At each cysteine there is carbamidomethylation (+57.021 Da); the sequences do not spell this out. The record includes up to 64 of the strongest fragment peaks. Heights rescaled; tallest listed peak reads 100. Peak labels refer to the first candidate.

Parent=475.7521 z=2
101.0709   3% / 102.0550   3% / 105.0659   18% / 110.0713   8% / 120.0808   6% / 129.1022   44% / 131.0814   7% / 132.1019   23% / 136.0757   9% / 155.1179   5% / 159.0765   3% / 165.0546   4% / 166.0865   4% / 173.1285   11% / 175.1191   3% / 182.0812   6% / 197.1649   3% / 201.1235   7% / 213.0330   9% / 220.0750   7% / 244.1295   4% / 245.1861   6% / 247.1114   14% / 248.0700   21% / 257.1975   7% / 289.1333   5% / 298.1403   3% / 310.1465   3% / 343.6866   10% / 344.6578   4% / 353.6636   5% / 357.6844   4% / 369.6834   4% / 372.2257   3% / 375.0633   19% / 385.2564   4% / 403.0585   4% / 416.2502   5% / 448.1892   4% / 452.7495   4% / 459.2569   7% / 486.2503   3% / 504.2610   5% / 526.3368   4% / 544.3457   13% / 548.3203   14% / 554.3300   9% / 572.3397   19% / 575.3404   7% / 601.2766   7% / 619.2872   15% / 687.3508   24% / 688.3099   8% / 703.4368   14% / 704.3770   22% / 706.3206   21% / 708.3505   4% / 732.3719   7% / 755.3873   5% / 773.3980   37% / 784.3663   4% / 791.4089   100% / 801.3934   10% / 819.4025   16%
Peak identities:
132.1019 y1 +L
245.1861 y2 +I
575.3404 y5 +KDS
703.4368 y6 +K
248.0700 b2 +SC
504.2610 b4 +KK
619.2872 b5 +D
310.1465 b5^2+
706.3206 b6 +S
353.6636 b6^2+
819.4025 b7 +I
486.2503 b4-H2O
601.2766 b5-H2O
688.3099 b6-H2O
344.6578 b6-H2O^2+
801.3934 b7-H2O
220.0750 a2
791.4089 a7
372.2257 internal-KKD
459.2569 internal-KKDS
Suggested sequence: SCKKDSIL
Assignment confidence: confident, 99%
Formula: C39H71N11O14S
Precursor mass error: -0.7 ppm
Explained intensity: 41%
Bond coverage: 6 of 7
Protein match: Probable 3-hydroxyacyl-CoA dehydrogenase F54C8.1 (F54C8.1, P34439)
Observed mass: 949.490 Da
Specificity: one end was not made by the enzyme
Stretches of unproven order: S1-C2

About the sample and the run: Sample species: Caenorhabditis elegans. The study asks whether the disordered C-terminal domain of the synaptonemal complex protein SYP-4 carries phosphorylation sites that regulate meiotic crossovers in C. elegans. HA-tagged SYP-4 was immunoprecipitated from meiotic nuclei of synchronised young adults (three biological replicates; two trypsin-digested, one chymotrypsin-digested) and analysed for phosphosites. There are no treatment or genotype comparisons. Sample conditions: strain: syp-4::ha(ie29); gfp::cosa-1(meIs8); genotype: HA-tagged SYP-4, GFP-tagged COSA-1; material: meiotic nuclei from germline; time: young adult (48 hours after L1); medium: peptone-enriched nematode growth medium with E. coli OP50; treatment: bait: anti-HA antibody (SYP-4::HA); extract: anti-HA immunoprecipitation, in-gel digestion. The protease used was chymotrypsin.